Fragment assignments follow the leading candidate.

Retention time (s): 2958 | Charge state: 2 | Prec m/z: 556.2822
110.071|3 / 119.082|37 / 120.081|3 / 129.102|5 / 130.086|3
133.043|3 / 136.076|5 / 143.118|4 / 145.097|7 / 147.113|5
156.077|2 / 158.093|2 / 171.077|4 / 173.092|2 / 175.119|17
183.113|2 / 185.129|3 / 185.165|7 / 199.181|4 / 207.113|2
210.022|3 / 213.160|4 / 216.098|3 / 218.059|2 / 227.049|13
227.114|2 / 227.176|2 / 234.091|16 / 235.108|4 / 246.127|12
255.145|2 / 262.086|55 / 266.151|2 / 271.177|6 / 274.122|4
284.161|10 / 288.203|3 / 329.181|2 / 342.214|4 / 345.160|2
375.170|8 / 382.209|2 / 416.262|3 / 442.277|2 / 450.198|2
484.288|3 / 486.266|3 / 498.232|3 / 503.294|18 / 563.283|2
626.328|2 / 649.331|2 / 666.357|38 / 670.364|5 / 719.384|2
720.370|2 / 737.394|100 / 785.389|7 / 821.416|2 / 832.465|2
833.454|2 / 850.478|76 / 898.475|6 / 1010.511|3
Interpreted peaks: {"175.12": "y1", "288.20": "y2", "416.26": "y3", "503.29": "y4", "666.36": "y5", "737.39": "y6", "850.48": "y7", "1010.51": "y8", "262.09": "b2", "375.17": "b3", "158.09": "y1-NH3", "271.18": "y2-NH3", "486.27": "y4-NH3", "649.33": "y5-NH3", "719.38": "y6-H2O", "720.37": "y6-NH3", "832.47": "y7-H2O", "833.45": "y7-NH3", "234.09": "a2", "185.13": "internal IA", "207.11": "internal AY-CO", "216.10": "internal SQ", "235.11": "internal AY", "246.13": "internal C(+57.02)I-CO", "274.12": "internal C(+57.02)I", "329.18": "internal SQL", "345.16": "internal C(+57.02)IA", "450.20": "internal AYSQ", "133.04": "immonium C(cam)", "136.08": "immonium Y"}
Matches:
1. TC(+57.02)IAYSQLR (very strong, 99%)
Calculated mass: 1110.5492 Da; Cleavages seen: 8 of 8; From protein: Fibronectin (FN1, P02751); Protein's organism: Homo sapiens; Observed mass: 1110.550 Da

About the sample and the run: The sample was taken from Homo sapiens. Recorded for this sample: clinical group: histologically normal; time: fetal; material: placenta; extract: basic reversed-phase peptide fractionation; method: basic reversed-phase fractionation, LTQ Orbitrap Elite; fraction: 22. Fragmentation method: HCD.